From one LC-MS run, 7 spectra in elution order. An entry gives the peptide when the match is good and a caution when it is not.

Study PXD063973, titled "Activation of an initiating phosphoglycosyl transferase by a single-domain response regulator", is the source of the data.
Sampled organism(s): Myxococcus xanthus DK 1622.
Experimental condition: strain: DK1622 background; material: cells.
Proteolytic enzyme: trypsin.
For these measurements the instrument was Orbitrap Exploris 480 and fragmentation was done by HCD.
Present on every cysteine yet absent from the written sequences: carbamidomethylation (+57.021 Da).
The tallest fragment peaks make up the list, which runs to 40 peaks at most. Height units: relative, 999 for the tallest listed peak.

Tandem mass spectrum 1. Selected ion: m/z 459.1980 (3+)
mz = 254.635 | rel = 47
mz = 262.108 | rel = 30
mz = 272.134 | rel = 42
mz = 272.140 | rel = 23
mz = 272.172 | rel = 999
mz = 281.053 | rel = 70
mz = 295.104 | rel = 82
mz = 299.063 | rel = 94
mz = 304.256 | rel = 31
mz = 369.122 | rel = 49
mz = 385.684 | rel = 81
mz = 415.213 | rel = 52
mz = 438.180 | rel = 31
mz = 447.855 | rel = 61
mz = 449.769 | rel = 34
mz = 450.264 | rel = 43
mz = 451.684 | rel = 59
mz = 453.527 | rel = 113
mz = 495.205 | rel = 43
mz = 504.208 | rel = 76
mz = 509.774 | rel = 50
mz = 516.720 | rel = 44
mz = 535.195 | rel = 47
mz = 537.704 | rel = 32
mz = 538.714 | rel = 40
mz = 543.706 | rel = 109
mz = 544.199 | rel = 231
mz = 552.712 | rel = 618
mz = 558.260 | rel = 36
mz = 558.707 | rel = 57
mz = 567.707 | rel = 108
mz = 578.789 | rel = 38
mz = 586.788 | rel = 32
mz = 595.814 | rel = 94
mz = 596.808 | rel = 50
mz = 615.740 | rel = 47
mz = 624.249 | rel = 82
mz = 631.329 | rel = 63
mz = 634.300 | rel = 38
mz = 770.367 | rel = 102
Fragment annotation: none
Assignment: unidentified

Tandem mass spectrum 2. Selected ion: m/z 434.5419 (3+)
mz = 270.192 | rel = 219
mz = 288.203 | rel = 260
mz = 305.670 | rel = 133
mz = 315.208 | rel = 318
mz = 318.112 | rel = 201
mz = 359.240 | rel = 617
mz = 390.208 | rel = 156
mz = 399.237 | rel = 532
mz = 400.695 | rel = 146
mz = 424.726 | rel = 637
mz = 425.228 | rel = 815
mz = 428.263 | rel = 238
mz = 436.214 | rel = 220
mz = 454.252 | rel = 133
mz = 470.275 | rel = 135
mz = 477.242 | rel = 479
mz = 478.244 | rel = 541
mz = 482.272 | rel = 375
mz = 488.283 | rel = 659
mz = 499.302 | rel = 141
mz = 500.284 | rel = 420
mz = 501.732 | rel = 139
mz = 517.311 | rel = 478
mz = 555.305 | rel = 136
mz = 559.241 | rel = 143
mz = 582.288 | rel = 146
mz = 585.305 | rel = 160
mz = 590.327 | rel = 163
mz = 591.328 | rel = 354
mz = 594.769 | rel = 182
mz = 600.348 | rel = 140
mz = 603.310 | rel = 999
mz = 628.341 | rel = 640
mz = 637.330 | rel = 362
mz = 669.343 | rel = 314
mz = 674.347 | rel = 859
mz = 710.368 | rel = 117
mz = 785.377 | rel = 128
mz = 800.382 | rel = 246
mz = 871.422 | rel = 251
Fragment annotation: 454.252 y4 | 555.305 y5 +T | 669.343 y6 +N | 800.382 y7 +M | 400.695 y7²⁺ | 871.422 y8 +A | 436.214 y8²⁺ | 501.732 y9²⁺ +M | 559.241 y10²⁺ +D | 594.769 y11²⁺ +A
Assignment: IADMAMNTHAAR, probability 90%
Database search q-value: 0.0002
Protein match: Acyl-CoA dehydrogenase (MXAN_5921, Q1CZW5)
Termini: one end was not made by the enzyme

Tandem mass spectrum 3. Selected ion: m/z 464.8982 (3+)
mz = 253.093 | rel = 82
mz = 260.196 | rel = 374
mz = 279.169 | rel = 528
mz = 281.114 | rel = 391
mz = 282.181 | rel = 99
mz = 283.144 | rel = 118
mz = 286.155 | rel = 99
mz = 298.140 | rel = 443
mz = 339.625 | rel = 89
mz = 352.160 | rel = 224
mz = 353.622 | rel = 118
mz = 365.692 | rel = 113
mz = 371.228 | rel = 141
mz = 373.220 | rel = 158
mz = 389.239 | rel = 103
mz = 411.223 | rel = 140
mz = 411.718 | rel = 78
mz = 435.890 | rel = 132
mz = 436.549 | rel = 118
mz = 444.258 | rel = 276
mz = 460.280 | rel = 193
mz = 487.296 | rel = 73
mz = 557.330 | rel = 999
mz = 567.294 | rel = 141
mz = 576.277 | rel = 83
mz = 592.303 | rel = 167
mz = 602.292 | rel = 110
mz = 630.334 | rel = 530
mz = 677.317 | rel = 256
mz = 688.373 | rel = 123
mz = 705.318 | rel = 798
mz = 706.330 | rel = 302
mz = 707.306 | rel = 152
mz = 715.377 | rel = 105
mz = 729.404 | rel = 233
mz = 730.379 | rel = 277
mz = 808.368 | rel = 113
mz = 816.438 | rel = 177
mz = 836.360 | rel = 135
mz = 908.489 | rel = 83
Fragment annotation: 260.196 y2 +LK | 389.239 y3 +E | 460.280 y4 +A | 557.330 y5 +P | 279.169 y5²⁺ | 688.373 y6 +M | 435.890 y12³⁺ | 705.318 b7 | 836.360 b8 +M | 371.228 y3-H2O | 808.368 a8 | 298.140 internal-PAE | 411.223 internal-PAEL
Assignment: SPQLAGEMPAELK with a sodium ion in place of a proton (+21.982 Da); the site is not settled, probability 40%

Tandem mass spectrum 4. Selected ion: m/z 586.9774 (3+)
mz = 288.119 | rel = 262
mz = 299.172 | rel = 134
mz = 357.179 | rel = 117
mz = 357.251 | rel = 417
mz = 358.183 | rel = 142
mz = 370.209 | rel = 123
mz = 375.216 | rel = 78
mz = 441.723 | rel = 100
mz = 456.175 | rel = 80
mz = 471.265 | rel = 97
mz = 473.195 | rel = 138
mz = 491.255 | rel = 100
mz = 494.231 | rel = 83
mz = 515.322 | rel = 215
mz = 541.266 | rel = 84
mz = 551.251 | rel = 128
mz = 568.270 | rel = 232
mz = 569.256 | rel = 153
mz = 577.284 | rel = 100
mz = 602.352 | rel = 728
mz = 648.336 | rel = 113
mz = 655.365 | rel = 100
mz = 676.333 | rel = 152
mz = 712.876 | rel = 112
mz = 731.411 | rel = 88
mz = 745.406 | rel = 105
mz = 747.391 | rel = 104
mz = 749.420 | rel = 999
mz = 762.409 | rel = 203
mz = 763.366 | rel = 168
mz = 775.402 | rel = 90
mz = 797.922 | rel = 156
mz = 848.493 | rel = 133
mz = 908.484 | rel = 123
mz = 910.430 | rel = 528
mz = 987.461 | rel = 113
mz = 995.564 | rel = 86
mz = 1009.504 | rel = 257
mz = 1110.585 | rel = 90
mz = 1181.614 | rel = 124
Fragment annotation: 357.251 y3 +PIK | 515.322 y5 +GT | 602.352 y6 +S | 749.420 y7 +F | 375.216 y7²⁺ | 848.493 y8 +V | 995.564 y9 +F | 1110.585 y10 +D | 1181.614 y11 +A | 655.365 y12²⁺ +K | 712.876 y13²⁺ +D | 762.409 y14²⁺ +V | 797.922 y15²⁺ +A | 648.336 b6 | 763.366 b7 +D | 910.430 b8 +F | 1009.504 b9 +V | 731.411 y7-H2O
Assignment: YAVDKADFVFSGTPIK at M+1, probability 99%
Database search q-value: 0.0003
Protein match: diguanylate cyclase (MXAN_5199, Q1D1X1)

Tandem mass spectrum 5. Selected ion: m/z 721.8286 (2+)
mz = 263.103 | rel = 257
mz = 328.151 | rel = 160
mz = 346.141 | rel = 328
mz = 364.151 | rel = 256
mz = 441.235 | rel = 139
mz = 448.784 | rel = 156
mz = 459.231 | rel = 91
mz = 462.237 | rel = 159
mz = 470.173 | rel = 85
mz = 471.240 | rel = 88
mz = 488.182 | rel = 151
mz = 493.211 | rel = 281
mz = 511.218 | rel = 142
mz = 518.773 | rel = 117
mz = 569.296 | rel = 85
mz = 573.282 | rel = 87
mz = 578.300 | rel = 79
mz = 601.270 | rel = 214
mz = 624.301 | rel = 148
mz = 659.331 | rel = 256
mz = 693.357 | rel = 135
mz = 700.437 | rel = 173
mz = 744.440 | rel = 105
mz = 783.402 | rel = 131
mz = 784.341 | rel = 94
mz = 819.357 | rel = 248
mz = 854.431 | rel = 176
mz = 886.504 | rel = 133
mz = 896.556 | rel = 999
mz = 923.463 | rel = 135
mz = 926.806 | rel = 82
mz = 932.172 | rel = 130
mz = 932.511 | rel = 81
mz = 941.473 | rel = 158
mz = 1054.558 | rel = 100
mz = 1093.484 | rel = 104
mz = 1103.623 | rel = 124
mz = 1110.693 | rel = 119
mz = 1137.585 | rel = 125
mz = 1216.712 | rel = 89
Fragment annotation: 659.331 y6 | 819.357 y7 +C | 263.103 b2 +DF | 364.151 b3 +T | 511.218 b4 +F | 624.301 b5 +I | 784.341 b6 +C | 346.141 b3-H2O | 493.211 b4-H2O | 1093.484 b9-H2O | 328.151 internal-PTE | 441.235 internal-PTEI | 488.182 internal-CPTE
Assignment: DFTFICPTEIAE, probability 90%
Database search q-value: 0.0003
Protein match: Alkyl hydroperoxide reductase C (ahpC, Q1DC07)
Termini: one end was not made by the enzyme

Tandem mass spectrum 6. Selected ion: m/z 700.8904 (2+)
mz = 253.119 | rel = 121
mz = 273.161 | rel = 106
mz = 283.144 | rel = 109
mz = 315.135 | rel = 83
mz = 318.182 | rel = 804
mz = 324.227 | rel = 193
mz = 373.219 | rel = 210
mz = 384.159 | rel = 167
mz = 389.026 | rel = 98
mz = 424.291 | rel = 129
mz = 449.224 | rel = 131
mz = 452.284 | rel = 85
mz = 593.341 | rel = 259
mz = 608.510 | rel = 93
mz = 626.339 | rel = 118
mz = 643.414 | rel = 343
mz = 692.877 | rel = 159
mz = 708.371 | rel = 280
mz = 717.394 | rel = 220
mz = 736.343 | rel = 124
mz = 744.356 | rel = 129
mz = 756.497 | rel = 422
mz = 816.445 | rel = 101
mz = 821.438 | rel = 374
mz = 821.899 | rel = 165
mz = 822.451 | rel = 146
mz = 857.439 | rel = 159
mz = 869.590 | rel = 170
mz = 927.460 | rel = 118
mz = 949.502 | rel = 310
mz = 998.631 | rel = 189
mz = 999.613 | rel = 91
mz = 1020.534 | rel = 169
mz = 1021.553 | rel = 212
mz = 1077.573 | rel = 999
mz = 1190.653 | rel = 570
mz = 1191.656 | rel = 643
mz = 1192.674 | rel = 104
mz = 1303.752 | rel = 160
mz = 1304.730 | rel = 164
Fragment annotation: 593.341 y5 | 708.371 y6 +D | 821.438 y7 +L | 949.502 y8 +Q | 1020.534 y9 +A | 1077.573 y10 +G | 1190.653 y11 +L | 1303.752 y12 +L | 324.227 b3 +PLL | 452.284 b5 +GA | 424.291 a5 | 1191.656 y11+i
Assignment: PLLGAQLDAFSLR, probability 90%
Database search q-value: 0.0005
Protein match: Uncharacterized protein (MXAN_7134, Q1CWH6)
Termini: one end was not made by the enzyme

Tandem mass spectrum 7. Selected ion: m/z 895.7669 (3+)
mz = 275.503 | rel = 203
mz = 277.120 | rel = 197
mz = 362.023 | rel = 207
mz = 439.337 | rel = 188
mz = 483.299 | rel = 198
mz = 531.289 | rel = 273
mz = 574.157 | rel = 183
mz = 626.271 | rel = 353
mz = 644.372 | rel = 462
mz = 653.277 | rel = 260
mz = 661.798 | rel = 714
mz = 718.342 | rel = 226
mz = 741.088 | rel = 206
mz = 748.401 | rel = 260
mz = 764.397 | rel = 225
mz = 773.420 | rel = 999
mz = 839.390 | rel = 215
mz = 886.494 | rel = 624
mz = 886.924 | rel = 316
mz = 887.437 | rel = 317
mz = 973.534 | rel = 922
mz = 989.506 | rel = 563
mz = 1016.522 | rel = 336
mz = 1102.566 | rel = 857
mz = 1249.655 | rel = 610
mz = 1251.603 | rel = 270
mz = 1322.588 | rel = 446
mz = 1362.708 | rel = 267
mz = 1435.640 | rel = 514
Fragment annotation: 531.289 y4 | 644.372 y5 +L | 773.420 y6 +E | 886.494 y7 +I | 973.534 y8 +S | 1102.566 y9 +E | 1249.655 y10 +F | 1362.708 y11 +L | 626.271 b12²⁺ | 1322.588 b13 +A | 661.798 b13²⁺ | 1435.640 b14 +L | 718.342 b14²⁺ | 653.277 b13-NH3²⁺ | 277.120 internal-FE
Assignment: KGNEGFGN[Deamidated]GNFQALFESIELDQIR at M+1, probability 65%; alternatively KGN[Deamidated]EGFGNGNFQALFESIELDQIR at M+1, probability 15%; alternatively KGNEGFGNGN[Deamidated]FQALFESIELDQIR at M+1, probability 10%
Protein match: 4-hydroxyphenylpyruvate dioxygenase (hppD, Q1D8M0)